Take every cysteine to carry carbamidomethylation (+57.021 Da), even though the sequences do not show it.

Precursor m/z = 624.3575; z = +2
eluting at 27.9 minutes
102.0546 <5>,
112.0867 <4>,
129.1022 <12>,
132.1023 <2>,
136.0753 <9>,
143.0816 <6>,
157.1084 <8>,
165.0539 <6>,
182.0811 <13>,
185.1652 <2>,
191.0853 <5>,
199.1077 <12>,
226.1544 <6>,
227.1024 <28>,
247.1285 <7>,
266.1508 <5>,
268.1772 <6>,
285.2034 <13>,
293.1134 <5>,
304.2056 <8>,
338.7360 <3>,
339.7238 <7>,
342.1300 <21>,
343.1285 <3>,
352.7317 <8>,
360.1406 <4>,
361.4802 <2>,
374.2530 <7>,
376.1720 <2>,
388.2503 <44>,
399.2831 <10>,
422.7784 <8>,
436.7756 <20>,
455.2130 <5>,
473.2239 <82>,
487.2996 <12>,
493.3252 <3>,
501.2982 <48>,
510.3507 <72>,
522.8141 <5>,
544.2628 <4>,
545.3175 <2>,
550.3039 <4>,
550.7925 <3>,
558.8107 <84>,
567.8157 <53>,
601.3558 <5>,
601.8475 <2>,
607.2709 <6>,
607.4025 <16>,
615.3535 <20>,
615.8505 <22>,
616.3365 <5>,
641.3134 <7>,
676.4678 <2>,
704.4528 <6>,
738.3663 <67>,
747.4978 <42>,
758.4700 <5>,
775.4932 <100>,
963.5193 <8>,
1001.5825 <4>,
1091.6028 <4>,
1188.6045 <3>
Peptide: RKPKPPAPEDL (0.99)
Monoisotopic mass: 1246.7034 Da; Matched intensity: 79%; Source protein: Long-chain-fatty-acid--CoA ligase 1 (ACSL1, P33121); Protein positions: 260-270; Residues the ladder does not order: P3-K4
Annotated peaks: 102.0546 is E immonium; 112.0867 is R-NH3 immonium; 132.1023 is y1; 199.1077 is int. PE-CO; 226.1544 is int. KP; 227.1024 is int. PE; 247.1285 is y2; 266.1508 is int. PPA; 268.1772 is b2-NH3; 285.2034 is b2; 304.2056 is b5(2+); 342.1300 is int. PED; 352.7317 is b6(2+); 376.1720 is y3; 388.2503 is b7(2+); 436.7756 is b8(2+); 455.2130 is y4-H2O; 473.2239 is y4; 493.3252 is b4-NH3; 501.2982 is b9(2+); 510.3507 is b4; 544.2628 is y5; 558.8107 is b10(2+); 607.2709 is int. PPAPED; 607.4025 is b5; 615.3535 is precursor-H2O(2+); 615.8505 is precursor-NH3(2+); 641.3134 is y6; 704.4528 is b6; 738.3663 is y7; 747.4978 is a7; 758.4700 is b7-NH3; 775.4932 is b7; 963.5193 is y9; 1001.5825 is b9; 1091.6028 is y10

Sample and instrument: Species sampled: Homo sapiens. Spectra were acquired by HCD fragmentation.